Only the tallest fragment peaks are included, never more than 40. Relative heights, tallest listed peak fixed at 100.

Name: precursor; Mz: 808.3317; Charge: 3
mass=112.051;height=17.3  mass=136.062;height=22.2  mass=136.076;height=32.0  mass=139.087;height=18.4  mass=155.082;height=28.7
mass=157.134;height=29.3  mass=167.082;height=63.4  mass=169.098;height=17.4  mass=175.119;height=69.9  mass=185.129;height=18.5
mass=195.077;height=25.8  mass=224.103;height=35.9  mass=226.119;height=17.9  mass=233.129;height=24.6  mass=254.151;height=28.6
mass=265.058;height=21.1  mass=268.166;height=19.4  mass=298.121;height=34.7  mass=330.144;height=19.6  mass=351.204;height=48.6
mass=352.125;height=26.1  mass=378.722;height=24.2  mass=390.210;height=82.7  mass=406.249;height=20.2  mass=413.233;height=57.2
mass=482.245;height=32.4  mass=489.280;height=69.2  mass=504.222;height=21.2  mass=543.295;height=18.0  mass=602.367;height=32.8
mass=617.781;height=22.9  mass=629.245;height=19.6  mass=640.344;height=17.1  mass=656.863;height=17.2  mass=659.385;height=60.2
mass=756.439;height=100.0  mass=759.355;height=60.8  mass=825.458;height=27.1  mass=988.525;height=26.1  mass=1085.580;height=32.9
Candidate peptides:
  AIS(+79.97)PMPS(+79.97)PANGGPYS(+79.97)PGLVSQR (near certain)
Modifications: phosphorylation on S3, phosphorylation on S7 and phosphorylation on S15
Formula: C95H154N27O39P3S
Precursor mass error: -4.0 ppm
Backbone bonds with an ion: 8 of 21
Precursor neutral mass: 2421.973 Da
Order not shown by the fragments: A1-I2, P4-S15, S20-Q21
Peaks accounted for: imm Y (136.076), GP internal (155.082), a2 (157.134), PA internal (169.098), y1 (175.119), b2 (185.129), b3-H3PO4 (254.151), S(+79.97)P internal (265.058), PGL internal (268.166), b4-H3PO4 (351.204), b3 (352.125), y7 2+ (378.722), y3 (390.210), y8-H3PO4 2+ (413.233), b5-H3PO4 (482.245), y4 (489.280), y10-H3PO4 2+ (543.295), y5 (602.367), y6 (659.385), y7 (756.439), y8-H3PO4 (825.458), y9-H3PO4 (988.525), y10-H3PO4 (1085.580)

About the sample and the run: Taxon: Neurospora crassa. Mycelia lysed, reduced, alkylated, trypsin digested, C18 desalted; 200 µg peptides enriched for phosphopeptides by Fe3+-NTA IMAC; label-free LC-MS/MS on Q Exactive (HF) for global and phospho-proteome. Recorded for this sample: strain: FGSC 2489; genotype: wild type; medium: Vogel's salts, pre-grown on 2% sucrose; treatment: no carbon; time: 1 hour; extract: IMAC phosphopeptide enrichment.